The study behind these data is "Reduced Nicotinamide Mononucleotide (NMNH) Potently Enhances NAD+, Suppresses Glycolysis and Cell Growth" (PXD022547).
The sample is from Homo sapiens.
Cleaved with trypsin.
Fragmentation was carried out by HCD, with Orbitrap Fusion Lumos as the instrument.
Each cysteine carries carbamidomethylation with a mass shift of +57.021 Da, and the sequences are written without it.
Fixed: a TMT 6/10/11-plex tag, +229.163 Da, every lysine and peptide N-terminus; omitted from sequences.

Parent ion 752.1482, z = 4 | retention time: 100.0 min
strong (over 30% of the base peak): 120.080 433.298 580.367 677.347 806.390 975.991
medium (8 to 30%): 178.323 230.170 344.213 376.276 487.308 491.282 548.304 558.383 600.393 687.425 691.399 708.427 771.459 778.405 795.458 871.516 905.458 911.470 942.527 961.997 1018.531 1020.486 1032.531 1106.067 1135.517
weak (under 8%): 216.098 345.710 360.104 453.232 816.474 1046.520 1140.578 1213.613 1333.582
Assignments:
y1 +K: 376.28
y2 +G: 433.30
y3 +F: 580.37
y4 +Q: 708.43
y5 +S: 795.46
y6 +F: 942.53
y9++ +KEL: 771.46
y11++ +SL: 871.52
b1 +N: 344.21
b2 +F: 491.28
b3 +G: 548.30
b4 +E: 677.35
b5 +E: 806.39
b6 +V: 905.46
b7 +D: 1020.49
b8 +D: 1135.52
b12++: 911.47
b13++ +E: 975.99
b14++ +L: 1032.53
b15++ +F: 1106.07
b17++ +SQ: 1213.61
y4-NH3: 691.40
b10-H2O: 1333.58
b16-H2O++: 1140.58
int. SQ: 216.10
int. DDE: 360.10
int. KE: 487.31
int. SLK: 558.38
int. LKE: 600.39
int. ESLK: 687.43
Imm-F: 120.08
whole tag: 230.17
Candidate peptides:
  NFGEEVDDESLKELFSQFGK: 0.99
Formula: C127[13C]12H212N27[15N]3O43 | Calculated mass: 3004.5638 Da | Matched intensity: 92% | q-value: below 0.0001 | Organism: Homo sapiens